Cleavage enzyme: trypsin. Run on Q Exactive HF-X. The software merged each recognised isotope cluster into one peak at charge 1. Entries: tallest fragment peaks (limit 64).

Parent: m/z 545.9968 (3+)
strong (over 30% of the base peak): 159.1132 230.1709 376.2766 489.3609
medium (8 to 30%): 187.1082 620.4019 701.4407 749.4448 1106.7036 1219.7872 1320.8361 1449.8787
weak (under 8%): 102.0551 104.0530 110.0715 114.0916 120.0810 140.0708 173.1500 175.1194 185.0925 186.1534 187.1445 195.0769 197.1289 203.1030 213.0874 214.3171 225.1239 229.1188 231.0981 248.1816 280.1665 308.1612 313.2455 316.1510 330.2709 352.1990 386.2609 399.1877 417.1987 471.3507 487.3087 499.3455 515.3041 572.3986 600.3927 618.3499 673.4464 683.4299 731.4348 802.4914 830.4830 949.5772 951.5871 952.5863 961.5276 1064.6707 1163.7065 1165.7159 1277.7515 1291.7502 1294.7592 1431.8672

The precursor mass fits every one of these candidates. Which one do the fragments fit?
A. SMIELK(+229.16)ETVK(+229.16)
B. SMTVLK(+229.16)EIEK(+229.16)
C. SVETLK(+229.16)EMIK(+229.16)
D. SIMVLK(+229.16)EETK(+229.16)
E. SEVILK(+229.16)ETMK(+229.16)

C fits best. Per candidate, the matched b and y ions number 1 for A, 1 for B, 11 for C, 1 for D and 3 for E.

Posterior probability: 0.99
Peak annotations: 376.2766 y1, 489.3609 y2, 620.4019 y3, 749.4448 y4, 1106.7036 y5, 1219.7872 y6, 1320.8361 y7, 1449.8787 y8, 187.1082 b2, 316.1510 b3, 417.1987 b4, 471.3507 y2-H2O, 731.4348 y4-H2O, 1431.8672 y8-H2O, 399.1877 b4-H2O, 159.1132 a2, 203.1030 int. ET-CO, 213.0874 int. ET-H2O, 229.1188 int. VE, 231.0981 int. ET, 487.3087 int. K(+229.16)E, 572.3986 int. TLK(+229.16), 600.3927 int. LK(+229.16)E, 618.3499 int. K(+229.16)EM, 701.4407 int. ETLK(+229.16), 102.0551 imm E, 104.0530 imm M, 230.1709 tag ion